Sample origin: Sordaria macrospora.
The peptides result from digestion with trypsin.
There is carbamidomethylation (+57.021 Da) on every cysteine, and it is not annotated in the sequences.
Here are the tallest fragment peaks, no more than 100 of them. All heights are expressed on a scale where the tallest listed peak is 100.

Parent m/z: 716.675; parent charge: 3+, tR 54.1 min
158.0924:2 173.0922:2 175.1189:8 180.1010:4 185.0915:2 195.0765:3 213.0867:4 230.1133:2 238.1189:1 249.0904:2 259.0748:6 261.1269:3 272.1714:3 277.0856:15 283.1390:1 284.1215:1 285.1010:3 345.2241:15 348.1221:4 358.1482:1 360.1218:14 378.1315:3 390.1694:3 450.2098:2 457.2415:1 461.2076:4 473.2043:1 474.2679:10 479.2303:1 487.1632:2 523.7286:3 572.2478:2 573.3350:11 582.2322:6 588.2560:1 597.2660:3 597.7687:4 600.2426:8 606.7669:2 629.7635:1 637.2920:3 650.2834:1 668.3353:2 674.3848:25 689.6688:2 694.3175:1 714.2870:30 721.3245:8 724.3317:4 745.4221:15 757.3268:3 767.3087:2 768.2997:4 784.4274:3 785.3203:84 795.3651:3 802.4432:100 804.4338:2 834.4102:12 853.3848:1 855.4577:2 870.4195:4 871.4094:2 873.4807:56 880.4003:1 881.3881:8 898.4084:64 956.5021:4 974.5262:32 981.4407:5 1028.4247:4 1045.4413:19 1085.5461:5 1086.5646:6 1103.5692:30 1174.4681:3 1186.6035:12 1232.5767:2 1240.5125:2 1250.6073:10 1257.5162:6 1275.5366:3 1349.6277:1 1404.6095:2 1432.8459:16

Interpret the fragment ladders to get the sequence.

Precursor neutral mass is 2147.003 Da (m/z 716.675, charge state 3+).

We read the y series from the C-terminus, starting from water plus a proton (19.018):
y1 175.1189: +156.1011 = R
y3 345.2241: +170.1052 = perhaps A + V, or G + L/I (order unknown)
y4 474.2679: +129.0438 = E
y5 573.3350: +99.0671 = V
y6 674.3848: +101.0498 = T
y7 745.4221: +71.0373 = A
y8 802.4432: +57.0211 = G
y9 873.4807: +71.0375 = A
y10 974.5262: +101.0455 = T
y11 1103.5692: +129.0430 = E
y12 1250.6073: +147.0381 = M(+15.99)
Step from the last y ion to MH+: 897.40 = a gap that this step does not resolve

Reading the b ions from the N-terminus, with a proton (1.007) as the start:
b2 285.1010: +284.0937 = perhaps H + M(+15.99) (order unknown)
b4 487.1632: +202.0622 = perhaps A + M, or D + S (order unknown)
b5 600.2426: +113.0794 = L/I
b6 714.2870: +114.0444 = N
b7 785.3203: +71.0333 = A
b8 898.4084: +113.0881 = L/I
b9 1045.4413: +147.0329 = M(+15.99)
b11 1275.5366: +230.0953 = perhaps E + T, or M + V (order unknown)

These singly charged ions give only part of the sequence: <284.0937><202.0622>LNALM(+15.99)ETAGATVE<170.1052>R. Read L as L or I.

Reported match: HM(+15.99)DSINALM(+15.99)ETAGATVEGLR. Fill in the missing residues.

Gap 284.0937 -> HM(+15.99) (284.094)
Gap 202.0622 -> DS (202.059)
Gap 170.1052 -> GL (170.106)
Whole peptide: calculated 2146.999 Da, measured 2147.003.

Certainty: confident
Annotation:
m/z 158.0924: y(1)-NH3
m/z 173.0922: internal TA
m/z 175.1189: y(1)
m/z 230.1133: internal TAG
m/z 249.0904: internal M(+15.99)E-CO
m/z 259.0748: internal M(+15.99)E-H2O
m/z 261.1269: internal LM(+15.99)
m/z 277.0856: internal M(+15.99)E
m/z 285.1010: b(2)
m/z 345.2241: y(3)
m/z 360.1218: internal M(+15.99)ET-H2O
m/z 378.1315: internal M(+15.99)ET
m/z 390.1694: internal LM(+15.99)E
m/z 457.2415: y(4)-NH3
m/z 474.2679: y(4)
m/z 487.1632: b(4)
m/z 572.2478: a(5)
m/z 573.3350: y(5)
m/z 582.2322: b(5)-H2O
m/z 600.2426: b(5)
m/z 629.7635: b(11)-NH3++
m/z 674.3848: y(6)
m/z 714.2870: b(6)
m/z 721.3245: b(7)-CH4SO
m/z 745.4221: y(7)
m/z 757.3268: a(7)
m/z 767.3087: b(7)-H2O
m/z 768.2997: b(7)-NH3
m/z 784.4274: y(8)-H2O
m/z 785.3203: b(7)
m/z 802.4432: y(8)
m/z 834.4102: b(8)-CH4SO
m/z 855.4577: y(9)-H2O
m/z 870.4195: a(8)
m/z 873.4807: y(9)
m/z 880.4003: b(8)-H2O
m/z 881.3881: b(8)-NH3
m/z 898.4084: b(8)
m/z 974.5262: y(10)
m/z 981.4407: b(9)-CH4SO
m/z 1028.4247: b(9)-NH3
m/z 1045.4413: b(9)
m/z 1085.5461: y(11)-H2O
m/z 1103.5692: y(11)
m/z 1186.6035: y(12)-CH4SO
m/z 1250.6073: y(12)
m/z 1257.5162: b(11)-H2O
m/z 1275.5366: b(11)
Likely co-fragmented peptide: AEM(+15.99)IIPASDISEHISTAGTEASGTSNMK, 4+, precursor 716.84. Ions: b(3) 348.1221, b(4) 461.2076, y(4) 479.2303, y(7) 724.3317, y(8) 795.3651